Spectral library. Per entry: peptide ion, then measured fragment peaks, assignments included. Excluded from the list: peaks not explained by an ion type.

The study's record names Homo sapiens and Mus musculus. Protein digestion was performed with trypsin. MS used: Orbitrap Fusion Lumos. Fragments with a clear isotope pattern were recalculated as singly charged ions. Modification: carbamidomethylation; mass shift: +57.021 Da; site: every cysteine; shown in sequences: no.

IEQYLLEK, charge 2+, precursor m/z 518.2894
130.09	71	y1-NH3
136.08	96	imm. Y
147.11	156	y1
199.18	35	internal LL-CO
215.14	780	a2
227.18	40	internal LL
240.10	101	internal EQ-H2O
243.13	368	b2
258.11	104	internal EQ
258.15	214	y2-H2O
264.14	63	internal QY-CO
276.16	370	y2
292.13	155	internal QY
356.22	45	internal LLE
371.19	94	b3
389.24	552	y3
403.16	261	internal EQY-H2O
405.21	254	internal QYL
421.17	159	internal EQY
502.33	359	y4
506.26	40	a4
516.25	140	b4-H2O
534.26	149	b4
619.35	41	a5
629.33	112	b5-H2O
647.34	137	b5
665.39	500	y5
775.44	174	y6-H2O
776.42	559	y6-NH3
793.45	724	y6
904.48	254	y7-H2O
922.49	999	y7
Est. probability: 0.99

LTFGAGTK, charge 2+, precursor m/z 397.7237
86.10	708	imm. L/I
120.08	454	imm. F
129.10	349	y1-H2O
130.09	208	y1-NH3
147.11	299	y1
159.08	80	internal GT
187.14	616	a2
197.13	204	b2-H2O
205.10	117	internal FG
215.14	207	b2
230.15	90	y2-H2O
248.16	205	y2
287.14	122	internal GAGT
287.17	83	y3-H2O
305.18	499	y3
376.22	219	y4
401.22	54	b4-H2O
415.23	67	y5-H2O
433.24	714	y5
562.30	170	y6-H2O
580.31	999	y6
663.35	141	y7-H2O
681.36	726	y7
Est. probability: 0.85
Alternatives: ITFGAGTK, probability 0.15

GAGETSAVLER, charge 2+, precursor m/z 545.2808
129.07	167	b2
175.12	407	y1
186.09	183	b3
288.12	108	internal GET
417.25	192	y3
516.31	251	y4
587.35	310	y5
674.38	811	y6
775.43	999	y7
961.49	336	y9
Est. probability: 0.99

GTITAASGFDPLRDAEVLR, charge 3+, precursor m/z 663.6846
173.09	45	internal TA
175.12	205	y1
187.14	101	internal TI-CO
197.13	41	internal TI-H2O
215.14	39	internal TI
254.15	41	b3-H2O
387.27	45	y3
526.30	42	y9-NH3^2+
587.35	80	y5
694.37	93	y12^2+
808.93	252	y15^2+
1068.62	999	y9
1474.77	188	y13
1545.81	353	y14
1717.89	389	y16
Est. probability: 0.99

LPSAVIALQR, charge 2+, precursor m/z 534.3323
157.10	76	internal PS-CO
167.08	35	internal PS-H2O
175.12	215	y1
183.15	99	a2
185.09	139	internal PS
211.14	104	b2
238.12	120	internal PSA-H2O
256.13	168	internal PSA
258.15	37	internal SAV
286.15	52	y2-NH3
298.18	55	b3
355.20	129	internal PSAV
416.26	44	y3
440.29	57	a5
468.28	45	b5
477.79	234	y9^2+
487.30	322	y4
600.38	581	y5
699.45	363	y6
770.49	395	y7
839.51	62	y8-H2O
857.52	999	y8
954.57	198	y9
Est. probability: 0.99